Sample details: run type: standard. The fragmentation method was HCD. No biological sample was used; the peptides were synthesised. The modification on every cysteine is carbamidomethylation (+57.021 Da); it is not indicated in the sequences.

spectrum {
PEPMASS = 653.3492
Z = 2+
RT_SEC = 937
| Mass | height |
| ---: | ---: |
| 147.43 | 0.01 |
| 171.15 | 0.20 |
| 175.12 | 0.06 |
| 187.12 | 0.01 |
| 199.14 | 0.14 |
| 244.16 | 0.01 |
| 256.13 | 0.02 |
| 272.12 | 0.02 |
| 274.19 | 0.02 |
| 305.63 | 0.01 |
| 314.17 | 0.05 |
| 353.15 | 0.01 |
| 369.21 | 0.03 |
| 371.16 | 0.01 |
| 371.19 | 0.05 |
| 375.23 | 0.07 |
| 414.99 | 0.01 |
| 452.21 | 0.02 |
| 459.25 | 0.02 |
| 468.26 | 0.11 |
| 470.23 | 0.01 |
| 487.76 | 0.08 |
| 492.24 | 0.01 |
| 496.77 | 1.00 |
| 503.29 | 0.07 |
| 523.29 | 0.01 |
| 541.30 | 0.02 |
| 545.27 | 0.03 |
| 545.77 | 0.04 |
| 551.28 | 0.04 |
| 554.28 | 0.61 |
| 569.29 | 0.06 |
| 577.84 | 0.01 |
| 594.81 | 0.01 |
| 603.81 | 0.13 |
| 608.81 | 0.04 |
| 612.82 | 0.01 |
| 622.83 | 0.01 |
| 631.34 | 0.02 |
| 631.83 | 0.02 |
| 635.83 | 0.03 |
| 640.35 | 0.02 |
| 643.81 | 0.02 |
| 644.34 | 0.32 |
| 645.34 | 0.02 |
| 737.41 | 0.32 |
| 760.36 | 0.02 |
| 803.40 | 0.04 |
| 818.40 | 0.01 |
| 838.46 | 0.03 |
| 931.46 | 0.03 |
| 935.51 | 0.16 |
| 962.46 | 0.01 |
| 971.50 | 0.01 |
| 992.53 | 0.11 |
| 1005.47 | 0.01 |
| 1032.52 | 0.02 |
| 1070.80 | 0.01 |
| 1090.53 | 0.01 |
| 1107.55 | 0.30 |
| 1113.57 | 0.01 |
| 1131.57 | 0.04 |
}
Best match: VVDGPTPHQTVR (0.99)
PTMs: none | Mass error: +0.1 ppm | Matched intensity: 92% | Measured neutral mass: 1304.684 Da | Residues whose order the peaks leave open: none
Ions assigned: y9²⁺ (496.77), y10²⁺ (554.28), p-H2O²⁺ (644.34), y6 (737.41), y10 (1107.55), a2 (171.15), y8 (935.51), b2 (199.14), y11²⁺ (603.81), y8²⁺ (468.26), y9 (992.53), y9-H2O²⁺ (487.76), y4 (503.29), y3 (375.23), b6 (569.29), y1 (175.12), b3 (314.17), b4 (371.19), y10-H2O²⁺ iso1 (545.77), b11 (1131.57), b6-H2O (551.28), b8 (803.40), y10-H2O²⁺ (545.27), y6²⁺ (369.21), y7 (838.46), b9 (931.46), y2 (274.19), y8-H2O²⁺ (459.25), y5 (640.35), int GPT (256.13), b10 (1032.52), a6 (541.30), int VDG (272.12), y11-H2O²⁺ (594.81), int DGPT (371.16), y10-NH3 (1090.53), b11-H2O (1113.57)